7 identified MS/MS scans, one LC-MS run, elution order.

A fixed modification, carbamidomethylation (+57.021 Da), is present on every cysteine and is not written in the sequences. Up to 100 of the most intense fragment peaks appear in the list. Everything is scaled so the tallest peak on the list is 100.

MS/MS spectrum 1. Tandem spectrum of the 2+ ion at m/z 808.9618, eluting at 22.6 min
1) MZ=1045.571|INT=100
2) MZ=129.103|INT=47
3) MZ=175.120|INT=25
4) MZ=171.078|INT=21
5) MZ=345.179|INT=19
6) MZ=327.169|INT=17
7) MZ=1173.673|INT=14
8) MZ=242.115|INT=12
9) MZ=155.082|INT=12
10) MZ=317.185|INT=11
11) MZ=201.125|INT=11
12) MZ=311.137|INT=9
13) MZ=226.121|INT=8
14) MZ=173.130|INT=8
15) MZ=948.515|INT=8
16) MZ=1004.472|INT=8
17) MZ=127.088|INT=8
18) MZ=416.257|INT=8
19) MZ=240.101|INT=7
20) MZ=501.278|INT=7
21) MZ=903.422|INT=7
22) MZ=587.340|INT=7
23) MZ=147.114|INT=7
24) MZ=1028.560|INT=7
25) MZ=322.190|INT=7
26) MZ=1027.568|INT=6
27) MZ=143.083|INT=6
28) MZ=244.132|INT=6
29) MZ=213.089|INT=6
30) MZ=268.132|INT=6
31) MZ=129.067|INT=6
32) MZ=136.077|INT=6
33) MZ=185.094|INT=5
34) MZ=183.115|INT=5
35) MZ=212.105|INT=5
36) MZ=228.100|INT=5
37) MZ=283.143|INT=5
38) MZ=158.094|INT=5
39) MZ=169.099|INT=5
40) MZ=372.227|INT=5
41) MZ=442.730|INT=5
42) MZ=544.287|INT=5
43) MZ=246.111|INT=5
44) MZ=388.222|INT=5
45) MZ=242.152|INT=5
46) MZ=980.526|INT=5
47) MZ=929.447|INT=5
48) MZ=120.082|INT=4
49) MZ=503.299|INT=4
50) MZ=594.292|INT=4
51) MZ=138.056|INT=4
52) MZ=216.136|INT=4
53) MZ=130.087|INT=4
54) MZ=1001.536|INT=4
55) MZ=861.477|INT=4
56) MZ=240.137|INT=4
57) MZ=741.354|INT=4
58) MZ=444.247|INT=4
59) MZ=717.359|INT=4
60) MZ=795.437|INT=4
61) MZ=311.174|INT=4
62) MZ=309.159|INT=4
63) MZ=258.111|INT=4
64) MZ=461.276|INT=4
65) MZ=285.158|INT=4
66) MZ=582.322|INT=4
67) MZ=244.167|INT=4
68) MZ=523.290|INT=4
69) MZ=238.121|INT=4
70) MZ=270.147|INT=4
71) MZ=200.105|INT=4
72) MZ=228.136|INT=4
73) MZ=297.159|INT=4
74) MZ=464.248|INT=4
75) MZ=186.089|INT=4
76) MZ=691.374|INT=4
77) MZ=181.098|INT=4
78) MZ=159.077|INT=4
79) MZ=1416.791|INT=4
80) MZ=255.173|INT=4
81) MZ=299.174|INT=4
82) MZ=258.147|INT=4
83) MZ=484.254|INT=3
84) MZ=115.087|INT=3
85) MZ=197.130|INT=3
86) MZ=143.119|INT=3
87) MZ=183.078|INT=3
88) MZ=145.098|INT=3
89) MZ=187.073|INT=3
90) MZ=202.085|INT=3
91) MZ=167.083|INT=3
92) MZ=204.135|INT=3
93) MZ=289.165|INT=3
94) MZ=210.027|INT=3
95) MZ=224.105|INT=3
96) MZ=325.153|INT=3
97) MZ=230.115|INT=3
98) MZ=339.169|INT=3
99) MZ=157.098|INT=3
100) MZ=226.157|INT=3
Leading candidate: VTSGVKPSGLQVSTTR
Certainty: 99%
Cleavages seen: 9 of 15 | Observed mass: 1615.909 Da
Fragment ions:
* 1045.571 = y10
* 175.120 = y1
* 345.179 = b4
* 327.169 = b4-H2O
* 1173.673 = y11
* 242.115 = internal PSG
* 317.185 = a4
* 201.125 = b2
* 226.121 = internal SGV-H2O
* 173.130 = a2
* 948.515 = y9
* 587.340 = y11++
* 1028.560 = y10-NH3
* 1027.568 = y10-H2O
* 244.132 = internal SGV
* 183.115 = b2-H2O
* 228.100 = internal TSG-H2O
* 158.094 = y1-NH3
* 372.227 = internal SGVK
* 246.111 = internal TSG
* 861.477 = y8
* 240.137 = internal SGL-H2O
* 444.247 = b5
* 795.437 = b9-H2O
* 523.290 = y10++
* 270.147 = b3-H2O
* 464.248 = y4
* 691.374 = y6
* 1416.791 = y14
* 299.174 = internal GLQ
* 258.147 = internal SGL
* 224.105 = internal PSG-H2O

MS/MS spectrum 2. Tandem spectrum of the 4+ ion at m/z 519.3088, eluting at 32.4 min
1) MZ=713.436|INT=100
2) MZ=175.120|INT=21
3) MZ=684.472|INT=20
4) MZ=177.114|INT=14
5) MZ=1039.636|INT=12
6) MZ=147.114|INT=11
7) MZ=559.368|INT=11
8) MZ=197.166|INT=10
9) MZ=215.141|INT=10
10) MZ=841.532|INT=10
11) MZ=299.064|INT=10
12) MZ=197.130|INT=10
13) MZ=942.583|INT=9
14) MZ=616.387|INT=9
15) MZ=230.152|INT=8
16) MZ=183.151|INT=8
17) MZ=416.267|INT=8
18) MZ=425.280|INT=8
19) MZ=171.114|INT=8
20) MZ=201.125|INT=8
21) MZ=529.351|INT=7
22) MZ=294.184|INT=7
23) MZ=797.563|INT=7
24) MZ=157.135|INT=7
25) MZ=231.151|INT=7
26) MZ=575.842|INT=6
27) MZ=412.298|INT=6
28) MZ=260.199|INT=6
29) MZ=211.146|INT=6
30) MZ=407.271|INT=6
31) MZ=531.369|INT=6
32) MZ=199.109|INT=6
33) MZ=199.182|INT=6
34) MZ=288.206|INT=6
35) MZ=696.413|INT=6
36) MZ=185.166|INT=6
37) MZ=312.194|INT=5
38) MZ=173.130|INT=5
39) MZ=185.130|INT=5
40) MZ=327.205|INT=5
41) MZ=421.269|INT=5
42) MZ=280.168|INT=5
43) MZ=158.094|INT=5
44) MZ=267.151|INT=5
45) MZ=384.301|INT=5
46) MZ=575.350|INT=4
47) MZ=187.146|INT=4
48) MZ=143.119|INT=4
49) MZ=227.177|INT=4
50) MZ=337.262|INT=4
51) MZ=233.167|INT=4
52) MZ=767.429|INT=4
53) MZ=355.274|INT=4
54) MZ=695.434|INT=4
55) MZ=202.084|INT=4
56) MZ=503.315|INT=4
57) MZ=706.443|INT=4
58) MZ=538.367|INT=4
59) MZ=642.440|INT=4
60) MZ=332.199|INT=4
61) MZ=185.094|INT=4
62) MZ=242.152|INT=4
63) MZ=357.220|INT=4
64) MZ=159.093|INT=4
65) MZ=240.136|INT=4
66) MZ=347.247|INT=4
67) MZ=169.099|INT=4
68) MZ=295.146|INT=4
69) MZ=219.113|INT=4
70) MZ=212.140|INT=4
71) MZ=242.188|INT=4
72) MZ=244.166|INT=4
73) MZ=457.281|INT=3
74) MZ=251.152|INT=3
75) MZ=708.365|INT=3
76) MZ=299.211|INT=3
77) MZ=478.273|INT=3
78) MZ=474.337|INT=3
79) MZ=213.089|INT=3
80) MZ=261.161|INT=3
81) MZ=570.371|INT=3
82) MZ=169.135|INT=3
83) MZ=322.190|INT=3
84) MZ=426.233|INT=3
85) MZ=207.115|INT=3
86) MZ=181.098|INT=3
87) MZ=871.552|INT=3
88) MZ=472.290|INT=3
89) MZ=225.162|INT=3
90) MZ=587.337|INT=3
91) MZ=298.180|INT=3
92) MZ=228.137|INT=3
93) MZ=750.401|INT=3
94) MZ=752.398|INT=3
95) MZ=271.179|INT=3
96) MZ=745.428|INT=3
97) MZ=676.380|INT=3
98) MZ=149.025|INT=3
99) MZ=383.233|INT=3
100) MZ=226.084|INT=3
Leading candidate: KVAIFFSNQPTKPSLQLR
Certainty: 99%
Cleavages seen: 13 of 17 | Observed mass: 2073.206 Da
Fragment ions:
* 713.436 = y6
* 175.120 = y1
* 1039.636 = y9
* 559.368 = b5
* 841.532 = y7
* 942.583 = y8
* 616.387 = y5
* 416.267 = y3
* 529.351 = y4
* 575.842 = y10-NH3++
* 412.298 = b4
* 211.146 = b2-NH3
* 531.369 = a5
* 288.206 = y2
* 696.413 = y6-NH3
* 327.205 = internal PTK
* 421.269 = y7++
* 280.168 = internal PSL-H2O
* 158.094 = y1-NH3
* 384.301 = a4
* 575.350 = y10-H2O++
* 695.434 = y6-H2O
* 706.443 = b6
* 332.199 = internal AIF
* 357.220 = y6++
* 299.211 = b3
* 298.180 = internal PSL
* 271.179 = y2-NH3
* 676.380 = y12-NH3++

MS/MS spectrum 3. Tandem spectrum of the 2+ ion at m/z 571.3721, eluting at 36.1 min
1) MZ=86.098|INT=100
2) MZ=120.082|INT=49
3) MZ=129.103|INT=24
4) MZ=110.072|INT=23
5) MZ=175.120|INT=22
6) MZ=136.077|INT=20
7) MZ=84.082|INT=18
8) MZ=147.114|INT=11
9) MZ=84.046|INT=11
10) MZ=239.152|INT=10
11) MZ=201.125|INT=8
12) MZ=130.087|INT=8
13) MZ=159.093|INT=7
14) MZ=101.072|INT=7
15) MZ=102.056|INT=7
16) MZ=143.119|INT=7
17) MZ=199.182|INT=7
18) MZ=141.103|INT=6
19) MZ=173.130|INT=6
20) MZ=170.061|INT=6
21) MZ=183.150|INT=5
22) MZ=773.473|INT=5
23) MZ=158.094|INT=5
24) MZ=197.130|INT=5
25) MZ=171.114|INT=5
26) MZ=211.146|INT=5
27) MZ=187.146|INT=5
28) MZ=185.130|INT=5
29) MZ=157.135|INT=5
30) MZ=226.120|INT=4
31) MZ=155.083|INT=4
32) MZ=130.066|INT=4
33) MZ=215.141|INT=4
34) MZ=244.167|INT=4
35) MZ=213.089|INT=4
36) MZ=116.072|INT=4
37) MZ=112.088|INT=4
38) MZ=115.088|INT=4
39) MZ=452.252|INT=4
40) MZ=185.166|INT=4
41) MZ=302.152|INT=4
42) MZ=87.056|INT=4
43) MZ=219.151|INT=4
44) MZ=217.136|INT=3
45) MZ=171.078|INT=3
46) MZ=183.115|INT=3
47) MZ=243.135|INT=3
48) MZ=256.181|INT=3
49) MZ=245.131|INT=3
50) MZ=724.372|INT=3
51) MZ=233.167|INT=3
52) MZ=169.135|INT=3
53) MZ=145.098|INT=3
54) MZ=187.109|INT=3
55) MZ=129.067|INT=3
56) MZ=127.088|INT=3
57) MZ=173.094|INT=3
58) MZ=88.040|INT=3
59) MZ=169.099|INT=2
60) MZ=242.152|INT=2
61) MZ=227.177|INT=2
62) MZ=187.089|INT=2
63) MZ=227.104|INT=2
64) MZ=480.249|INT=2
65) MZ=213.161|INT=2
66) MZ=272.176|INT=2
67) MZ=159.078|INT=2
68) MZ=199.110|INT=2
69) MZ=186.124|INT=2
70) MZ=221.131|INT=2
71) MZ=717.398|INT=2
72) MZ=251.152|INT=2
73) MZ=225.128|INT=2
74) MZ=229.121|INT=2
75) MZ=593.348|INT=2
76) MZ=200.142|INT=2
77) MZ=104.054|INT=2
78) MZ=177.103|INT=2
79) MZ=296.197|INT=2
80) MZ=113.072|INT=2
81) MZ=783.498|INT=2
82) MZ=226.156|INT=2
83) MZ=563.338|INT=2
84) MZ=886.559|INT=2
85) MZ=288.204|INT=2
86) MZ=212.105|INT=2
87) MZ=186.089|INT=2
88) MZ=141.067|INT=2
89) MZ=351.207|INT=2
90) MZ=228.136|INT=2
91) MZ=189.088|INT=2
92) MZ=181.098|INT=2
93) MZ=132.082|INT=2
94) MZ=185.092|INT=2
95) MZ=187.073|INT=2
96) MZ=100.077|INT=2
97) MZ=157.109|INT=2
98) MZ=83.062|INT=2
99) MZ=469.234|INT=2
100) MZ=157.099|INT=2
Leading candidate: VRLPLFGLAR
Certainty: 99%
Cleavages seen: 5 of 9 | Observed mass: 1140.730 Da
Fragment ions:
* 86.098 = imm. L/I
* 120.082 = imm. F
* 175.120 = y1
* 239.152 = b2-NH3
* 773.473 = y7
* 158.094 = y1-NH3
* 112.088 = imm. R-NH3
* 256.181 = b2
* 242.152 = internal GLA
* 783.498 = b7
* 563.338 = y5
* 886.559 = y8
* 157.109 = y1-H2O

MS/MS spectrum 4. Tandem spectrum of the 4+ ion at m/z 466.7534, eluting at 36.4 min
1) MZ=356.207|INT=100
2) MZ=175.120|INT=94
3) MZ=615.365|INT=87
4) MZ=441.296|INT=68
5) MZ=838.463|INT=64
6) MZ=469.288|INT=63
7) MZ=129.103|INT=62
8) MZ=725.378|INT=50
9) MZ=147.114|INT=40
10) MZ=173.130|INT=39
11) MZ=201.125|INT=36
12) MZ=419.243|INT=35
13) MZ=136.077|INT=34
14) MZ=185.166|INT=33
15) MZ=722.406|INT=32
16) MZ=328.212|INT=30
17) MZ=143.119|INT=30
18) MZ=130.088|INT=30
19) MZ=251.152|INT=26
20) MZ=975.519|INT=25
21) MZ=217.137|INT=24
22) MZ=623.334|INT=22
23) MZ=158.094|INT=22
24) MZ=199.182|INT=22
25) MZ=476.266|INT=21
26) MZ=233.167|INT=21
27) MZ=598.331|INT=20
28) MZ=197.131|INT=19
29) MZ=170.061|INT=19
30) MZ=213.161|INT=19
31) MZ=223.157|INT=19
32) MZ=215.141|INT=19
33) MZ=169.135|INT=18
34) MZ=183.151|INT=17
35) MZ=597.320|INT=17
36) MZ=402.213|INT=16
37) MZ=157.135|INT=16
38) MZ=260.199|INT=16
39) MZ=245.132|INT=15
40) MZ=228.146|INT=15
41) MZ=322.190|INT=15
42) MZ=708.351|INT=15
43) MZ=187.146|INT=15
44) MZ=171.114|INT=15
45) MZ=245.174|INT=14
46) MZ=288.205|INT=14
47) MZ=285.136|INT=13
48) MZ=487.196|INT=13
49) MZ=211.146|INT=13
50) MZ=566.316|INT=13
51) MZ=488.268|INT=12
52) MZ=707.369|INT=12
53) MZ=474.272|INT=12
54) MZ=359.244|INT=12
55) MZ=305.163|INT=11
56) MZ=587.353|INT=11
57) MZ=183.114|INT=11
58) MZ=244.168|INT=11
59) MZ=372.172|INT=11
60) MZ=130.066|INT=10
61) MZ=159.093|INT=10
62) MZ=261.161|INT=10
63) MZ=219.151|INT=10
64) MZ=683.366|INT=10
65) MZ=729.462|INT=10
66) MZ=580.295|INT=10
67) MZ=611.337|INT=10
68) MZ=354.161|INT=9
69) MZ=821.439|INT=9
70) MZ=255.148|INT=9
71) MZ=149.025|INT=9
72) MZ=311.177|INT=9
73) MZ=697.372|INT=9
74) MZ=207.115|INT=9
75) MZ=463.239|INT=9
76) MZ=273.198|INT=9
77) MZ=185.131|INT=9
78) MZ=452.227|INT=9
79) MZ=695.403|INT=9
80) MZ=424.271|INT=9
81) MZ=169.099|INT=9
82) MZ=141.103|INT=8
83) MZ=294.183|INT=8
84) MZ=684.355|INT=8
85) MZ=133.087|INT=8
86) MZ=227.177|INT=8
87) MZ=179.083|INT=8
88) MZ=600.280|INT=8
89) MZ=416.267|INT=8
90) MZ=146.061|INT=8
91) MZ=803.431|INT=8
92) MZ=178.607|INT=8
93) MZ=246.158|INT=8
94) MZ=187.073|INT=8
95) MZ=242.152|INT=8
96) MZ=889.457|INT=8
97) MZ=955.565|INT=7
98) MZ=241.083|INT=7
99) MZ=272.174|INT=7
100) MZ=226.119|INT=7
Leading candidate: RAQLADSFHLQQFFR
Certainty: 99%
Cleavages seen: 9 of 14 | Observed mass: 1862.984 Da
Fragment ions:
* 356.207 = b3
* 175.120 = y1
* 441.296 = a4
* 838.463 = y6
* 469.288 = b4
* 725.378 = y5
* 328.212 = a3
* 975.519 = y7
* 158.094 = y1-NH3
* 597.320 = y4
* 228.146 = b2
* 322.190 = y2
* 708.351 = y5-NH3
* 487.196 = internal DSFH
* 488.268 = y7++
* 305.163 = y2-NH3
* 372.172 = internal SFH
* 580.295 = y4-NH3
* 354.161 = internal SFH-H2O
* 821.439 = y6-NH3
* 452.227 = y3-NH3
* 178.607 = b3++
* 889.457 = b8

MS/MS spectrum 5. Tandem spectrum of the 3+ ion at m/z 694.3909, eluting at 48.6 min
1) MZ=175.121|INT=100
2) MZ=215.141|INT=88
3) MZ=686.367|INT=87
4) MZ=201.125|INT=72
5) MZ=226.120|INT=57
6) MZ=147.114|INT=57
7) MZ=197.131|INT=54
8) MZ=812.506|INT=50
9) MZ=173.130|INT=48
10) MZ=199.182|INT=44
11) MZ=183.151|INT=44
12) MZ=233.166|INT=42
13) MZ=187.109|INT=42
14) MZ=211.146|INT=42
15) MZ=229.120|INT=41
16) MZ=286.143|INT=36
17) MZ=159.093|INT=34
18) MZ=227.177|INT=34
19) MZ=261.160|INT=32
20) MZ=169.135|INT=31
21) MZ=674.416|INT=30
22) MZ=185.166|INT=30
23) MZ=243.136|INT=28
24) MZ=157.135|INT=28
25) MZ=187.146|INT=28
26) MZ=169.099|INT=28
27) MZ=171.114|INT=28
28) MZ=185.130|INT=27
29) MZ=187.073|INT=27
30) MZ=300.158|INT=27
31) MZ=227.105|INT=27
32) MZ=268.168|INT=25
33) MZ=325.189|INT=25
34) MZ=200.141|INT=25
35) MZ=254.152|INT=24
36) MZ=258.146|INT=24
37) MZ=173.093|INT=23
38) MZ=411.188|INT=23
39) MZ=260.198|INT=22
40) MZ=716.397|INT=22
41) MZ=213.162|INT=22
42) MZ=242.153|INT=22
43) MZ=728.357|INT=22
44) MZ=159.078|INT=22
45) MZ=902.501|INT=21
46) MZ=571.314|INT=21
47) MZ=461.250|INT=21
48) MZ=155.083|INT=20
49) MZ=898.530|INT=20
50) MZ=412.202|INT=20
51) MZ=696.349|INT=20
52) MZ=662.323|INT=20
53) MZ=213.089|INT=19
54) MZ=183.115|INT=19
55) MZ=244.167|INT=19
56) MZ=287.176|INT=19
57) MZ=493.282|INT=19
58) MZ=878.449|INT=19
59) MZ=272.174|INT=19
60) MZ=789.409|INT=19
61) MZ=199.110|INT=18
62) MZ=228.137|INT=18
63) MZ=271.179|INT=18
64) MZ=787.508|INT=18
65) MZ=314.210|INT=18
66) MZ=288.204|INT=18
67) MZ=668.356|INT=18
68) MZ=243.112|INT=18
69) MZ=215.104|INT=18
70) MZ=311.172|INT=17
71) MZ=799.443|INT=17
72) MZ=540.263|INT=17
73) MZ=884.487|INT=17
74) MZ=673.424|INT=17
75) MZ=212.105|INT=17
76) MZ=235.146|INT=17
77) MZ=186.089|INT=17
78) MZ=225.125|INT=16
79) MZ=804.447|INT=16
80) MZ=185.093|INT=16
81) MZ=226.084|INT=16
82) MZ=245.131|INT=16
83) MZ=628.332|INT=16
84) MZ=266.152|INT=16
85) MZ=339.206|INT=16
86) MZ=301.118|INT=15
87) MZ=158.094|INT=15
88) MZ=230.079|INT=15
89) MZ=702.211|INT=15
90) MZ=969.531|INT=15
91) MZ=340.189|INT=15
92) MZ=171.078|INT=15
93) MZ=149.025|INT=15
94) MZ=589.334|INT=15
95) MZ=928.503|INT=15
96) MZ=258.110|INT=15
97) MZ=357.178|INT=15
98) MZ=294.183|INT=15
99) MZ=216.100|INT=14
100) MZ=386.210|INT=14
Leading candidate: EIADLGEVLATAVIPQWQK
Certainty: 99%
Cleavages seen: 9 of 18 | Observed mass: 2080.151 Da
Fragment ions:
* 215.141 = a2
* 686.367 = y5
* 147.114 = y1
* 159.093 = imm. W
* 243.136 = b2
* 258.146 = y2-NH3
* 411.188 = b4-H2O
* 728.357 = b7
* 571.314 = y10++
* 461.250 = y3
* 898.530 = y7
* 799.443 = y6
* 884.487 = y16++
* 225.125 = b2-H2O

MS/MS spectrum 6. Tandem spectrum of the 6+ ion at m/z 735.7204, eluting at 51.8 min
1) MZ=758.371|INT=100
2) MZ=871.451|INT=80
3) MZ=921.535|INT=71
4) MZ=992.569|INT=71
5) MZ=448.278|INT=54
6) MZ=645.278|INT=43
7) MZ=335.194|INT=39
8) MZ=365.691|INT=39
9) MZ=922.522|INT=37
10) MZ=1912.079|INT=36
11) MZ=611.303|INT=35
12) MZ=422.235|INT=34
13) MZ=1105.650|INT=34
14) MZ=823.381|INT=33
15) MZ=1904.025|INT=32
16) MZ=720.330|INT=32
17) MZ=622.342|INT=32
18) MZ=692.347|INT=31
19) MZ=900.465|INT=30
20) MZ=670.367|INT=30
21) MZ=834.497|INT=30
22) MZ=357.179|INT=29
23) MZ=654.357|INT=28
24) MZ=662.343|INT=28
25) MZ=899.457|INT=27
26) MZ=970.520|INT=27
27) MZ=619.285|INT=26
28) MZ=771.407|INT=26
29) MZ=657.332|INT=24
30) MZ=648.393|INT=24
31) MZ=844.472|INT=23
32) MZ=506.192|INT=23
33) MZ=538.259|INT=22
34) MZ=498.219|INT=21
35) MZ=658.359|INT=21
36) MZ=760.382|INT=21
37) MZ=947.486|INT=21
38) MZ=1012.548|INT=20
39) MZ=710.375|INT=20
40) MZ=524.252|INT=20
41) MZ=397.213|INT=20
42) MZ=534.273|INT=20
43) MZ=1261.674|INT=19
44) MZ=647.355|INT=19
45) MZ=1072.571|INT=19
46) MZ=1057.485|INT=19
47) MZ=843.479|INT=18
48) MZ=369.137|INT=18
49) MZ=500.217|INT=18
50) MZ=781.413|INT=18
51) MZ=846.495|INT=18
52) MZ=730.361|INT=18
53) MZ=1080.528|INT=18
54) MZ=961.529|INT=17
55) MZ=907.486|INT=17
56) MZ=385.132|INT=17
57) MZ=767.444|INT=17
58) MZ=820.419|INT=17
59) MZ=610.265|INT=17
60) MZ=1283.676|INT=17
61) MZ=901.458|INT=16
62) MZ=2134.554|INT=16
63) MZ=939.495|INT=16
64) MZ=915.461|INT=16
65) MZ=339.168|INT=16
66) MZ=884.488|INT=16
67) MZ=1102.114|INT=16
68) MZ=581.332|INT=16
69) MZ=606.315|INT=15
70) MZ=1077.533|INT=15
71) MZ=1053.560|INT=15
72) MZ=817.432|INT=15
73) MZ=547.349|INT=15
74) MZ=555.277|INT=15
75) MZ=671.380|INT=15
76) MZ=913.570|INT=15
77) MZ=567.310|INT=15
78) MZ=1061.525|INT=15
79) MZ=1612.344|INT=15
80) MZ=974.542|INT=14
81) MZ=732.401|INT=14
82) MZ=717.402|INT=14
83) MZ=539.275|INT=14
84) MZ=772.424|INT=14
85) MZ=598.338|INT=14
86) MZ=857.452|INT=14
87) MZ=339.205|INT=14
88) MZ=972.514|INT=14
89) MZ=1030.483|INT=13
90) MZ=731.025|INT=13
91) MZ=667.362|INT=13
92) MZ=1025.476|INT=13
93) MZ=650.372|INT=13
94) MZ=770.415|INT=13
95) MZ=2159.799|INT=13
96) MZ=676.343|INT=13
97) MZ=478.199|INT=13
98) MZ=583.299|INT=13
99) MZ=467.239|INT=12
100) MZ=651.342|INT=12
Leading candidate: FLSHCLLVTLACHHPGDFTPAMHASLDKFLASVSTVLTSK
Certainty: 90%
Cleavages seen: 16 of 39 | Observed mass: 4408.279 Da
Fragment ions:
* 758.371 = b6
* 871.451 = b7
* 921.535 = y9
* 992.569 = y10
* 448.278 = y4
* 645.278 = b5
* 335.194 = y3
* 1105.650 = y11
* 834.497 = y8
* 970.520 = b8
* 648.393 = y6
* 506.192 = internal ACHH
* 369.137 = internal ACH
* 907.486 = y26+++
* 385.132 = internal SHC
* 1283.676 = y24++
* 1102.114 = y21++
* 1053.560 = y20++
* 547.349 = y5
* 974.542 = y10-H2O
* 467.239 = b4-H2O

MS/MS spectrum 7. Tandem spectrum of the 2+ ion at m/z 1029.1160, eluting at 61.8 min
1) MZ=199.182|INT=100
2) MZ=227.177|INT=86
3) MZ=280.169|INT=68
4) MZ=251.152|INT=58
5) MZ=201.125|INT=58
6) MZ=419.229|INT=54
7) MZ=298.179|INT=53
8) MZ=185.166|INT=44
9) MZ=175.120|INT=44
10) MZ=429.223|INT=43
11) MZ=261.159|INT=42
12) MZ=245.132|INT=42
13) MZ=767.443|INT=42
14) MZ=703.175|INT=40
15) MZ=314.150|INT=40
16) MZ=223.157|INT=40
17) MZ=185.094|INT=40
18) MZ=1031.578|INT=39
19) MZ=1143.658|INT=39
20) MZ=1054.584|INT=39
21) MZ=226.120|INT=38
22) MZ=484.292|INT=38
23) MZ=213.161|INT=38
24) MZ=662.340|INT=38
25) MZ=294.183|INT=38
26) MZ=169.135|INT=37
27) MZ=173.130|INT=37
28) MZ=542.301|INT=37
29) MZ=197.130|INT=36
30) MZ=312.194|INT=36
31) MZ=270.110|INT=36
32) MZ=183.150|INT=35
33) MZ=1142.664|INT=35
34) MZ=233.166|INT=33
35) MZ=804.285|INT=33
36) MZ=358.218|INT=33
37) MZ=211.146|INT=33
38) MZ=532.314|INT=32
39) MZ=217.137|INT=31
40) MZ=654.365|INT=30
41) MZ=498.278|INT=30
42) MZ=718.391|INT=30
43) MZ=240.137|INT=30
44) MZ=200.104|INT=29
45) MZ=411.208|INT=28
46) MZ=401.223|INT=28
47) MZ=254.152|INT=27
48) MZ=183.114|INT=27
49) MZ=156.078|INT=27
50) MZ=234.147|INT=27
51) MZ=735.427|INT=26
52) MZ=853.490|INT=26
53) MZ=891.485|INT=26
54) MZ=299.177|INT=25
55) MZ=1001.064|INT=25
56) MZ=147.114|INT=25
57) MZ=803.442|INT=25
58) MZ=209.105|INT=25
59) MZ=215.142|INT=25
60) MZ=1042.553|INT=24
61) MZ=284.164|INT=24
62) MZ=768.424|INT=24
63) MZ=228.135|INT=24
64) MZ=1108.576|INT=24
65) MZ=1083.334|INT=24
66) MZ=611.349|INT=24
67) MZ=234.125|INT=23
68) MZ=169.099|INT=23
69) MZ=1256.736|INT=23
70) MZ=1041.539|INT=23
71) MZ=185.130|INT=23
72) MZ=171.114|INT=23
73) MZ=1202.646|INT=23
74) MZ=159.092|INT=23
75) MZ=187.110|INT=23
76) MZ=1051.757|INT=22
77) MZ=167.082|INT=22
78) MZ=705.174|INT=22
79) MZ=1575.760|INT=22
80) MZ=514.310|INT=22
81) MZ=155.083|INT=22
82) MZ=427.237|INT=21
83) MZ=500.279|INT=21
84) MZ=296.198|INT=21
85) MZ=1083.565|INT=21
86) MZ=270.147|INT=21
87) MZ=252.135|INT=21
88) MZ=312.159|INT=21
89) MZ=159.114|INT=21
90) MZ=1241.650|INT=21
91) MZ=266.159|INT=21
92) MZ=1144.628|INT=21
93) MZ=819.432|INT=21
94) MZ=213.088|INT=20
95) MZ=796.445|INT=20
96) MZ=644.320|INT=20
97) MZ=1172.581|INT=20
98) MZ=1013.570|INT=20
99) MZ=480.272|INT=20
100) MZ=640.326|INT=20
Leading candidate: IIFPSIMLLPLTWLSANK
Certainty: 90%
Cleavages seen: 8 of 17 | Observed mass: 2056.217 Da
Fragment ions:
* 199.182 = a2
* 227.177 = b2
* 419.229 = y4
* 261.159 = y2
* 1143.658 = y10 iso1
* 1142.664 = y10
* 532.314 = y5
* 718.391 = y6
* 401.223 = y4-H2O
* 147.114 = y1
* 159.092 = imm. W
* 514.310 = y5-H2O
* 819.432 = y7

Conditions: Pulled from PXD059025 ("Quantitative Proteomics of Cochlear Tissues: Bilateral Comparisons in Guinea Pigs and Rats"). Organisms in this study: Rattus norvegicus and Cavia porcellus. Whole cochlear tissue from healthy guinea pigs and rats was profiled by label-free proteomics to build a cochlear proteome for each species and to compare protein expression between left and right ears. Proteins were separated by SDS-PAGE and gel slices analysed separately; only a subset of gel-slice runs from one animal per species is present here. Sample conditions: run type: fraction series; material: cochlea (whole tissue); health: healthy; extract: SDS-PAGE in-gel trypsin digest; fraction: gel slice 2. Proteolysis was carried out with trypsin. Recorded with HCD fragmentation (instrument: Q Exactive).